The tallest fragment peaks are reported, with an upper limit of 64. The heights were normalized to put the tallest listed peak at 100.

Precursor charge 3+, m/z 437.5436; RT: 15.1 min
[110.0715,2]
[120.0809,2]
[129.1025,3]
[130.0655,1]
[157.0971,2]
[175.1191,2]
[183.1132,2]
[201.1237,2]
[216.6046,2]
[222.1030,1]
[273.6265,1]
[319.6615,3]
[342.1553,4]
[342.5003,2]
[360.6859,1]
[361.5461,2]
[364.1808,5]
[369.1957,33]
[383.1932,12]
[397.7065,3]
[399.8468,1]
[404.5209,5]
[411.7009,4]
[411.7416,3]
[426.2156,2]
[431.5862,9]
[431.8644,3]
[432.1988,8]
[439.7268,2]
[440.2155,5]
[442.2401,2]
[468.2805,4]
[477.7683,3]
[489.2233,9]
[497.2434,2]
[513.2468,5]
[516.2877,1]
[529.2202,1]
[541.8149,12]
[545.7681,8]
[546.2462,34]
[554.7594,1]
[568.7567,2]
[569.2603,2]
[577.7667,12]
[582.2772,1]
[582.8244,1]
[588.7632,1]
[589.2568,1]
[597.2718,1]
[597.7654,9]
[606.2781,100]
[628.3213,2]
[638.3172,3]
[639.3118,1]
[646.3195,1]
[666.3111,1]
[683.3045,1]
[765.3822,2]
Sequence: VGERWHGGPC(cam)R (high)
Molecular formula: C55H83N21O15S
Bonds covered: 9 of 10
Identified fragments:
[110.0715,2] "imm. H"
[120.0809,2] "?"
[129.1025,3] "a2+"
[130.0655,1] "?"
[157.0971,2] "b2+"
[175.1191,2] "y1+"
[183.1132,2] "?"
[201.1237,2] "?"
[216.6046,2] "y3++"
[222.1030,1] "?"
[273.6265,1] "y5++"
[319.6615,3] "?"
[342.1553,4] "y6++"
[342.5003,2] "y8+++"
[360.6859,1] "?"
[361.5461,2] "?"
[364.1808,5] "?"
[369.1957,33] "?"
[383.1932,12] "b6++"
[397.7065,3] "?"
[399.8468,1] "?"
[404.5209,5] "y10+++"
[411.7009,4] "b7++"
[411.7416,3] "?"
[426.2156,2] "?"
[431.5862,9] "?"
[431.8644,3] "precursor-NH3+++"
[432.1988,8] "y3+"
[439.7268,2] "?"
[440.2155,5] "b8++"
[442.2401,2] "b4+"
[468.2805,4] "?"
[477.7683,3] "?"
[489.2233,9] "y4+"
[497.2434,2] "?"
[513.2468,5] "y8++"
[516.2877,1] "?"
[529.2202,1] "y5-NH3+"
[541.8149,12] "?"
[545.7681,8] "?"
[546.2462,34] "y5+"
[554.7594,1] "?"
[568.7567,2] "b10++"
[569.2603,2] "b10++ M+1"
[577.7667,12] "y9++"
[582.2772,1] "?"
[582.8244,1] "?"
[588.7632,1] "?"
[589.2568,1] "?"
[597.2718,1] "y10-H2O++"
[597.7654,9] "y10-NH3++"
[606.2781,100] "y10++"
[628.3213,2] "b5+"
[638.3172,3] "?"
[639.3118,1] "?"
[646.3195,1] "?"
[666.3111,1] "?"
[683.3045,1] "y6+"
[765.3822,2] "b6+"

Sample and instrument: Note that fragmentation was by HCD. No biological sample was used; the peptides were synthesised.